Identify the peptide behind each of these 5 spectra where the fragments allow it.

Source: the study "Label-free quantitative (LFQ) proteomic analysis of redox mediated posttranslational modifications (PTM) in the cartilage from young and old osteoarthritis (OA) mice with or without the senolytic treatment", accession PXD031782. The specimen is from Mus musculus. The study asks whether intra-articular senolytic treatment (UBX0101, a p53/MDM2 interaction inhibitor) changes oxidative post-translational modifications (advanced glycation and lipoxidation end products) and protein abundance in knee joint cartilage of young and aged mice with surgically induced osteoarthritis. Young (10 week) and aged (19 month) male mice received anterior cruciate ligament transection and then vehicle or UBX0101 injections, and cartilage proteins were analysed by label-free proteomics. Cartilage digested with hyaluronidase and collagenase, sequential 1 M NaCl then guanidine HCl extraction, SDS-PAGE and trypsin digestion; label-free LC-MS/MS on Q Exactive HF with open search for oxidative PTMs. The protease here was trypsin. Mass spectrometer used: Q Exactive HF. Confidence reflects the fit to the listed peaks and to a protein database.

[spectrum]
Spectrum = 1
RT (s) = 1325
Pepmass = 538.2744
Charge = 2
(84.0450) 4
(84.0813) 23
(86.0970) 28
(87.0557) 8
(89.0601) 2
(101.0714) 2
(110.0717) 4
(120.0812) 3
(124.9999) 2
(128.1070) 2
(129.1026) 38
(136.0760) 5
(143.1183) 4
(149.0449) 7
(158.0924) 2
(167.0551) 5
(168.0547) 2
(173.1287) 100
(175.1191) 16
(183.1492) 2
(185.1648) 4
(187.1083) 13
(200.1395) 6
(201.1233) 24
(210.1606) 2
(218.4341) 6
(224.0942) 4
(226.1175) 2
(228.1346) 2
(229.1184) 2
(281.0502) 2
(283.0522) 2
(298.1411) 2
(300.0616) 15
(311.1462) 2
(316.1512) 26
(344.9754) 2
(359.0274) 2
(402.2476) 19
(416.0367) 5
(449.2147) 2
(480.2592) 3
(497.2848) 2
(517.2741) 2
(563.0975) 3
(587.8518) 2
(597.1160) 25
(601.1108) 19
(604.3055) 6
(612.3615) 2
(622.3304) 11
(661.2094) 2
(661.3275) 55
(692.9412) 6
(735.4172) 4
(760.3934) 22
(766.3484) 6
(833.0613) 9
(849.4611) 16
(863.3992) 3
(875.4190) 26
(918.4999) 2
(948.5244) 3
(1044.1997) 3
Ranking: {"SLDVGSDNIR": "99%"}
PTMs: none
Error: +3.4 ppm
Bonds covered: 7 of 9
Species: Mus musculus
Cleavage: one end was not made by the enzyme
Marked peaks: 175.1191: y(1) | 402.2476: y(3) | 517.2741: y(4) | 604.3055: y(5) | 661.3275: y(6) | 760.3934: y(7) | 875.4190: y(8) | 201.1233: b(2) | 316.1512: b(3) | 158.0924: y(1)-NH3 | 298.1411: b(3)-H2O | 173.1287: a(2) | 200.1395: NI-CO internal | 228.1346: NI internal | 229.1184: LD internal | 86.0970: immonium L/I | 87.0557: immonium N

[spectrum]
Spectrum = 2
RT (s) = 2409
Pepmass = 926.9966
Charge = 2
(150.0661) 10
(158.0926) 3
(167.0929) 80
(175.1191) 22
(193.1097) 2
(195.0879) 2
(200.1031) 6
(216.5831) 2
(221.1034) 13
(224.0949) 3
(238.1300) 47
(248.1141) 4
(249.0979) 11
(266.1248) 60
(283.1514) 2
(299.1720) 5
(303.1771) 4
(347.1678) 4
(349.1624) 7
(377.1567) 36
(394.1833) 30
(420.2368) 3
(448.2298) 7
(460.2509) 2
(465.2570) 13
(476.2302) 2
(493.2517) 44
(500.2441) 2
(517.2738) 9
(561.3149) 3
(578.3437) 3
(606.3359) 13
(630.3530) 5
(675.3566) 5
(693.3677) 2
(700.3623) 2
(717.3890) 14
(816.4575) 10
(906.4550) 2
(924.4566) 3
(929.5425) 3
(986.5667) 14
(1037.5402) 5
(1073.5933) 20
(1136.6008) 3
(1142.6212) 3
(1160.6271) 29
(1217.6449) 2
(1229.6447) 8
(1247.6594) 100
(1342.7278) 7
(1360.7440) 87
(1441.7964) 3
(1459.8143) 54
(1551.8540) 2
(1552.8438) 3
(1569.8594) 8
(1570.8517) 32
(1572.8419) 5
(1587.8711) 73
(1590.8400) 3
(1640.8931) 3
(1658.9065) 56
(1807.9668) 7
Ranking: {"[+57.0215]-HAQVISSSGIVSLGIGDR": "55%", "H[+57.0215]AQVISSSGIVSLGIGDR": "35%"}
Species: Mus musculus
Marked peaks, taking the likeliest candidate: 175.1191: y(1) | 347.1678: y(3) | 460.2509: y(4) | 517.2738: y(5) | 630.3530: y(6) | 717.3890: y(7) | 816.4575: y(8) | 929.5425: y(9) | 986.5667: y(10) | 1073.5933: y(11) | 1160.6271: y(12) | 1247.6594: y(13) | 1360.7440: y(14) | 1459.8143: y(15) | 1587.8711: y(16) | 1658.9065: y(17) | 195.0879: b(1) | 266.1248: b(2) | 394.1833: b(3) | 493.2517: b(4) | 606.3359: b(5) | 693.3677: b(6) | 924.4566: b(9) | 1037.5402: b(10) | 1136.6008: b(11) | 158.0926: y(1)-NH3 | 500.2441: y(5)-NH3 | 700.3623: y(7)-NH3 | 1142.6212: y(12)-H2O | 1229.6447: y(13)-H2O | 1342.7278: y(14)-H2O | 1441.7964: y(15)-H2O | 1569.8594: y(16)-H2O | 1570.8517: y(16)-NH3 | 1640.8931: y(17)-H2O | 248.1141: b(2)-H2O | 377.1567: b(3)-NH3 | 476.2302: b(4)-NH3 | 675.3566: b(6)-H2O | 167.0929: a(1) | 238.1300: a(2) | 465.2570: a(4) | 578.3437: a(5) | 200.1031: AQ internal | 299.1720: AQV internal

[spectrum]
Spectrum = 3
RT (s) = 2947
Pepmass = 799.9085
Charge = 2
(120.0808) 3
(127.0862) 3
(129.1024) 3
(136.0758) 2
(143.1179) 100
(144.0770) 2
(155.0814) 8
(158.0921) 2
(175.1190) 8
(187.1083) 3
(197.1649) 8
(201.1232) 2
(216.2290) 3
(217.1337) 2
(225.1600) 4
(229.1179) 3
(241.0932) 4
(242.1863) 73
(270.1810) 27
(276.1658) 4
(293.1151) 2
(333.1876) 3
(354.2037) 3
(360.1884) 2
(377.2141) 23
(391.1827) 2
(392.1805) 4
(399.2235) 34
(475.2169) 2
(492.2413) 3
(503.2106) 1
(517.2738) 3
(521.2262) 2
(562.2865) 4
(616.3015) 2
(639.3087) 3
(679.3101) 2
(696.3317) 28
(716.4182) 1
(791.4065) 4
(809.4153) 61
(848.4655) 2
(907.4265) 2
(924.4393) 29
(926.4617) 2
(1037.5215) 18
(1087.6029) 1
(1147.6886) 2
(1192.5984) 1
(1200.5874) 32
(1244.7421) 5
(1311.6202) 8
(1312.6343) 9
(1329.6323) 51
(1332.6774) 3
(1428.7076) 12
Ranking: {"[+57.0215]-IVEYLDIGFDTTR": "85%"}
PTMs: carbamidomethylation on the N-terminus
Error: +2.3 ppm
Bonds covered: 12 of 12
Species: Mus musculus
Marked peaks: 175.1190: y(1) | 276.1658: y(2) | 377.2141: y(3) | 492.2413: y(4) | 639.3087: y(5) | 696.3317: y(6) | 809.4153: y(7) | 924.4393: y(8) | 1037.5215: y(9) | 1200.5874: y(10) | 1329.6323: y(11) | 1428.7076: y(12) | 270.1810: b(2) | 399.2235: b(3) | 562.2865: b(4) | 158.0921: y(1)-NH3 | 360.1884: y(3)-NH3 | 475.2169: y(4)-NH3 | 679.3101: y(6)-NH3 | 1311.6202: y(11)-H2O | 143.1179: a(1) | 242.1863: a(2) | 201.1232: VE-CO internal | 229.1179: VE internal | 293.1151: EY internal | 392.1805: VEY internal | 521.2262: EYLD internal | 120.0808: immonium F | 136.0758: immonium Y | 1312.6343: y(11)-H2O iso1

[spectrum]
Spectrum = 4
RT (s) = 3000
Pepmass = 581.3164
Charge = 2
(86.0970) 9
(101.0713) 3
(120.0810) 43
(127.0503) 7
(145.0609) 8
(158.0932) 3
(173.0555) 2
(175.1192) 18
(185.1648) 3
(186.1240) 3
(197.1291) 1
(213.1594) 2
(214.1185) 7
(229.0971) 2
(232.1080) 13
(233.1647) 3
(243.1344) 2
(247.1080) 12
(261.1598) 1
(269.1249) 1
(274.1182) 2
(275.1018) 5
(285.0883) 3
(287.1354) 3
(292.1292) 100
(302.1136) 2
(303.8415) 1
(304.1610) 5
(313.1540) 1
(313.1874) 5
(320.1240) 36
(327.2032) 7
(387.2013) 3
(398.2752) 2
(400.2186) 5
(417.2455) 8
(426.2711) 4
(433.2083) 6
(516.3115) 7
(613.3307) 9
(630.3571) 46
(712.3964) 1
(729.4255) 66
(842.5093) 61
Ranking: {"[+57.0215]-DFLVNVLER": "85%"}
PTMs: carbamidomethylation on the N-terminus
Error: -0.6 ppm
Bonds covered: 8 of 8
Species: Mus musculus
Marked peaks: 175.1192: y(1) | 304.1610: y(2) | 417.2455: y(3) | 516.3115: y(4) | 630.3571: y(5) | 729.4255: y(6) | 842.5093: y(7) | 173.0555: b(1) | 320.1240: b(2) | 433.2083: b(3) | 158.0932: y(1)-NH3 | 287.1354: y(2)-NH3 | 400.2186: y(3)-NH3 | 613.3307: y(5)-NH3 | 712.3964: y(6)-NH3 | 302.1136: b(2)-H2O | 145.0609: a(1) | 292.1292: a(2) | 185.1648: LV-CO internal | 186.1240: VN-CO internal | 213.1594: LV internal | 214.1185: VN internal | 233.1647: FL-CO internal | 243.1344: LE internal | 261.1598: FL internal | 313.1874: VNV internal | 327.2032: LVN internal | 426.2711: LVNV internal | 86.0970: immonium L/I | 120.0810: immonium F

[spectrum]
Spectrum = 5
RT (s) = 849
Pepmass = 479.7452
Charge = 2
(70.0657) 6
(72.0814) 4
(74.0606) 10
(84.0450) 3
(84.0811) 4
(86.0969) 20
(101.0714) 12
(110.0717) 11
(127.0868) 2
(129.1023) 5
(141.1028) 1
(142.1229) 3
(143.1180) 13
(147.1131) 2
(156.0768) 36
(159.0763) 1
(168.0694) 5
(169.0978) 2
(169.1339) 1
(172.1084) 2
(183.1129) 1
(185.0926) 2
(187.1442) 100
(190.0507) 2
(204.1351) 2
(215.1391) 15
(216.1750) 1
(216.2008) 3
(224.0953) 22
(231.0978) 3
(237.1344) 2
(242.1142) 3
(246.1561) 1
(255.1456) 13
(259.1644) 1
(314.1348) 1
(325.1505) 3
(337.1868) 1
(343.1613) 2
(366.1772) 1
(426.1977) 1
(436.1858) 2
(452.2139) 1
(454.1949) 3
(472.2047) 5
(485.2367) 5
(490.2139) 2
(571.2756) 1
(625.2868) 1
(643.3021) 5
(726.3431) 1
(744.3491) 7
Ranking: {"TLTGTTEVH": "99%"}
PTMs: none
Error: -0.9 ppm
Bonds covered: 5 of 8
Species: Mus musculus
Cleavage: one end was not made by the enzyme
Marked peaks: 156.0768: y(1) | 255.1456: y(2) | 485.2367: y(4) | 643.3021: y(6) | 744.3491: y(7) | 215.1391: b(2) | 237.1344: y(2)-H2O | 366.1772: y(3)-H2O | 625.2868: y(6)-H2O | 726.3431: y(7)-H2O | 74.0606: a(1) | 187.1442: a(2) | 159.0763: TG internal | 231.0978: TE internal | 72.0814: immonium V | 84.0450: immonium E-H2O | 86.0969: immonium L/I | 110.0717: immonium H